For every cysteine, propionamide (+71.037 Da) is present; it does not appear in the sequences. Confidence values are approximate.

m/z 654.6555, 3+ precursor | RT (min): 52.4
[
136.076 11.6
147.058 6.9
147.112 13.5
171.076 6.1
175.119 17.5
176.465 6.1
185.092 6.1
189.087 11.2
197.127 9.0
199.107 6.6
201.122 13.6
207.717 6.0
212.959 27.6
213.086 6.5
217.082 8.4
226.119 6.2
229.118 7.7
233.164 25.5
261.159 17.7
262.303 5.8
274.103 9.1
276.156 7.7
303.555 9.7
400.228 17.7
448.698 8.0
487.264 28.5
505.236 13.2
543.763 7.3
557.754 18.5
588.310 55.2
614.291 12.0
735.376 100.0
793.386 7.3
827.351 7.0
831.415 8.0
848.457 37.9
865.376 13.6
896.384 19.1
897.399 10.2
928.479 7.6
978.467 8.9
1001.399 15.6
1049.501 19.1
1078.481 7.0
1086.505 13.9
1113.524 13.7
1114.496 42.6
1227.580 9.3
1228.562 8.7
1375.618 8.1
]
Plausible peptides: {"DGQGRPESCLLFTSPQR": "99%"}
Chemical formula: C82H132N26O28S | Theoretical neutral mass: 1960.9425 Da | Precursor error: +1.1 ppm | Share of listed intensity explained: 59% | Bond coverage: 9 of 16 | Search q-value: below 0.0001 | Observed mass: 1960.945 Da
Peak assignments:
| m/z | ion |
|---|---|
| 171.076 | internal TS-H2O |
| 175.119 | y1 |
| 185.092 | internal SP |
| 189.087 | internal TS |
| 217.082 | internal ES |
| 226.119 | internal PQ |
| 233.164 | internal LF-CO |
| 261.159 | internal LF |
| 400.228 | y3 |
| 487.264 | y4 |
| 557.754 | b10++ |
| 588.310 | y5 |
| 614.291 | b11++ |
| 735.376 | y6 |
| 827.351 | b8 |
| 831.415 | y14++ |
| 848.457 | y7 |
| 1001.399 | b9 |
| 1114.496 | b10 |
| 1227.580 | b11 |

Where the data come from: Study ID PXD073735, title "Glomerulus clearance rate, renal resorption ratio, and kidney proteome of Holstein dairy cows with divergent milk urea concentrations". The origin of the sample is Bos taurus. Experimental condition: strain: German Holstein; material: kidney cortex and medulla; medium: total mixed ration, 15% crude protein. The proteins underwent trypsin digestion. Acquisition instrument: Q Exactive HF.